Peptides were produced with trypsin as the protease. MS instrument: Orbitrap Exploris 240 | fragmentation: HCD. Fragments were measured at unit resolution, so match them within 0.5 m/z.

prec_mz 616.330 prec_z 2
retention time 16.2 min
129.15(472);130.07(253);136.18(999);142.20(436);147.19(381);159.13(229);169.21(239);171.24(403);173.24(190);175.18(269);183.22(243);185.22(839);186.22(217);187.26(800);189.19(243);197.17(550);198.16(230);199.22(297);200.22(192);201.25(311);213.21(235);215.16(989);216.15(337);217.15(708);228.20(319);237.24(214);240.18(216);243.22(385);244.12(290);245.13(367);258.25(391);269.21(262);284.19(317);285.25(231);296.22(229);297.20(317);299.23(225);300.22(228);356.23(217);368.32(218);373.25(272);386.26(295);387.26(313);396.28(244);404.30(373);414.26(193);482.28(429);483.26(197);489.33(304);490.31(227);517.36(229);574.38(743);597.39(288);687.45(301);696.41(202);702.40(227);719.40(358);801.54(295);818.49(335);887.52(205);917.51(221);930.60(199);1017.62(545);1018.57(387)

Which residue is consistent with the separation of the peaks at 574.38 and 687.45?
The spacing comes out at 113.07. That corresponds to leucine or isoleucine (L/I), residue mass 113.08.

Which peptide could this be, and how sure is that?
LTSENLGLQEK
Probability correct: 0.99

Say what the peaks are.
y1 at 147.19, y3 at 404.30, y4 at 517.36, y5 at 574.38, y6 at 687.45, y7 at 801.54, y8 at 930.60, y9 at 1017.62, b2 at 215.16, y1-H2O at 129.15, y3-H2O at 386.26, b2-H2O at 197.17, b3-H2O at 284.19, a2 at 187.26, y9 M+1 at 1018.57

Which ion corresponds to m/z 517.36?
For m/z 517.36, the assignment is y4: the last 4 residues (LQEK), charge 1+.

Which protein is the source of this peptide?
Unconventional myosin-Va isoform X1 (LOC726456, A0A7M7MT05), residues 1389 to 1399.

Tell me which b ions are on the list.
b2.